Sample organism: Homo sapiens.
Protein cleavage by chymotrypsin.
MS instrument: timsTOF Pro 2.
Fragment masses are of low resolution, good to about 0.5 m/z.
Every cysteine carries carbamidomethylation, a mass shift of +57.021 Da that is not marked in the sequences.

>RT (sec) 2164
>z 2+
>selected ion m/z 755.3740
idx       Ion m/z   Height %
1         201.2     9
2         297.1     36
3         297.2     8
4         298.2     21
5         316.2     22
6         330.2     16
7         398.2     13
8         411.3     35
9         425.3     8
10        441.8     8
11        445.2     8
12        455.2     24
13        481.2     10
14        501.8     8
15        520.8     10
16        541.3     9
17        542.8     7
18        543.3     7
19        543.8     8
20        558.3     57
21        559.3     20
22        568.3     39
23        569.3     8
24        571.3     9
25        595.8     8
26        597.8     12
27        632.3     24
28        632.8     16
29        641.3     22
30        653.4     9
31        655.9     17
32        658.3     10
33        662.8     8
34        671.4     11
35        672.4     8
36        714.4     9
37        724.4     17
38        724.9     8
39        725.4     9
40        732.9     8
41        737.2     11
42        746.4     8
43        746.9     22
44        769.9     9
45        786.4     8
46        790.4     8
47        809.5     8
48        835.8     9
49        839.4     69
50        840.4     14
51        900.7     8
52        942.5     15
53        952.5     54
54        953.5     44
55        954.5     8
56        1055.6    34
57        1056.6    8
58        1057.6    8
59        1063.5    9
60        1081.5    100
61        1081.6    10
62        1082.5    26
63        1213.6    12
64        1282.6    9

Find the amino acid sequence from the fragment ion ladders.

For precursor m/z 755.3740 and charge 2+: neutral mass 1508.733 Da.

Beginning at water plus a proton (19.018), read the y ions from the C-terminus:
y2 297.1: +278.1 = a gap, perhaps D + Y, or F + M, or M + M(+15.99)
y3 398.2: +101.1 = T
y4 455.2: +57.0 = G
y5 568.3: +113.1 = L/I
y6 724.4: +156.1 = R
y7 839.4: +115.0 = D
y8 952.5: +113.1 = L/I
y9 1081.5: +129.0 = E
From: last y ion; to: whole peptide (MH+); difference: 428.2 = a gap, left open

b ladder from the N-terminus, baseline proton = 1.007:
b? 316.2: +315.2 = a gap, perhaps E + W
b? 558.3: +242.1 = a gap, perhaps E + L/I, or K/Q + N
b? 671.4: +113.1 = L/I
b? 786.4: +115.0 = D
b? 942.5: +156.1 = R
b? 1055.6: +113.1 = L/I
b? 1213.6: +158.0 = a gap, perhaps A + S, or G + T
Beyond the last b ion, up to the whole peptide (MH+, less water): 278.1 = a gap, perhaps D + Y, or F + M, or M + M(+15.99)

Given the precursor mass, the b ion at 316.2 and the y ion at 1081.5 break bonds that are 113.0 apart: L/I

Reading, N- to C-terminus: [gap 315.2]LELDRLGT[gap 278.1] (unresolved stretches are given as masses). Each L may be isoleucine.

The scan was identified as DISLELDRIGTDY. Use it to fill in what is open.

315.2 = DIS (calculated 315.143)
278.1 = DY (calculated 278.090)
The peptide's calculated mass is 1508.736 Da.

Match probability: 0.99
What each peak is:
201.2  a2+
297.1  y2+
316.2  b3+
398.2  y3+
411.3  b4-H2O+
455.2  y4+
541.3  y9++ or b5-NH3+
558.3  b5+
559.3  b5+ iso1
568.3  y5+
569.3  y5+ iso1
597.8  y10++
641.3  y11++
653.4  b6-H2O+
671.4  b6+
724.4  y6+
746.4  precursor-H2O++
786.4  b7+
839.4  y7+
840.4  y7+ iso1
942.5  b8+
952.5  y8+
1055.6  b9+
1056.6  b9+ iso1
1063.5  y9-H2O+
1081.5  y9+
1213.6  b11+